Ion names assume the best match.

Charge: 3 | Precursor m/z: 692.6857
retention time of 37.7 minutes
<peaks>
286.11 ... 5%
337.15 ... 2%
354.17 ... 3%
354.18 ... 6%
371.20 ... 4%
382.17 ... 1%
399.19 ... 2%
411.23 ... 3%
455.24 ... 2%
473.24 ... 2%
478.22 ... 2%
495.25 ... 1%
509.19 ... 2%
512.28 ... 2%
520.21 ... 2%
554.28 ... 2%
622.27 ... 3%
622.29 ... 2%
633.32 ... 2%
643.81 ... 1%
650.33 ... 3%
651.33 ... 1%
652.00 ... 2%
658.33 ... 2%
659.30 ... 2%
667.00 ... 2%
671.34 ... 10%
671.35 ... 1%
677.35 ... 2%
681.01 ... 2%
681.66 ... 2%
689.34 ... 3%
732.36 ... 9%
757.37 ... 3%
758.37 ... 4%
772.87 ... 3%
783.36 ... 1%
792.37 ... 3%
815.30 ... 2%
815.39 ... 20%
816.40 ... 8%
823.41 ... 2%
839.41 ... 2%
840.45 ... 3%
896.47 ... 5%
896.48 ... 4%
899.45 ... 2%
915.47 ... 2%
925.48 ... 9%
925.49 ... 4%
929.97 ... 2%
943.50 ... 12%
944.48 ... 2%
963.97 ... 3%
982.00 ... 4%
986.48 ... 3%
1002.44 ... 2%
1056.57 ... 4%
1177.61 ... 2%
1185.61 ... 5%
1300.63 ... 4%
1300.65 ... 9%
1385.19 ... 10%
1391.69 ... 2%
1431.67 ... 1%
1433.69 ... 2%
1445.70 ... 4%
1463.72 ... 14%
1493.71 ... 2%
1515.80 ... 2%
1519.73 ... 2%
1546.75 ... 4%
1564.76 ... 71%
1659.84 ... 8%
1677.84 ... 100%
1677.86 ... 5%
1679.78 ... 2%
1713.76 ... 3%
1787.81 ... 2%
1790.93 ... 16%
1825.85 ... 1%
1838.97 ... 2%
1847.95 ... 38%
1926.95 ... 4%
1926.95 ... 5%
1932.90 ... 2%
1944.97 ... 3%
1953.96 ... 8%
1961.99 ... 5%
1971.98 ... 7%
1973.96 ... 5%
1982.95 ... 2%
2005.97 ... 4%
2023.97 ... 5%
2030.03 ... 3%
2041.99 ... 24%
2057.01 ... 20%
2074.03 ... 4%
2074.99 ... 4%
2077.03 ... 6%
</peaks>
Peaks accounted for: {"b3": 286.11, "a4": 371.20, "b4-17": 382.17, "b4": 399.19, "y3": 411.23, "b5-17": 495.25, "internal TYDE": 509.19, "b5": 512.28, "b12-17^2+": 651.33, "y5": 671.34, "y12^2+": 732.36, "y6": 758.37, "y7": 815.39, "y14^2+": 839.41, "y16-18^2+": 915.47, "y8-18": 925.48, "y8": 943.50, "b9-18": 1002.44, "y9": 1056.57, "y10": 1185.61, "y11": 1300.65, "y12-18": 1445.70, "y12": 1463.72, "y13-18": 1546.75, "y13": 1564.76, "y14-18": 1659.84, "y14": 1677.84, "y15": 1790.93, "y16": 1847.95, "y17-17": 1944.97, "y17": 1961.99}
ID: NNGLLTYDEIKGSPYYTK
ID confidence: 0.99
Chemical formula: C94H142N22O31; Theoretical neutral mass: 2075.0211 Da; Share of listed intensity explained: 60%; Bond coverage: 14 of 17; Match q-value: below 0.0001; Order not shown by the fragments: P14-Y15, Y16-K18

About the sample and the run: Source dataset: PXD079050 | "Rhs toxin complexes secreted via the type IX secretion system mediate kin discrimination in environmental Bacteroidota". The analysed material came from Chryseobacterium nematophagum. Sample details: material: culture supernatant (secreted proteins); time: overnight culture; extract: TCA precipitation. The proteins underwent trypsin digestion. Source instrument: timsTOF HT.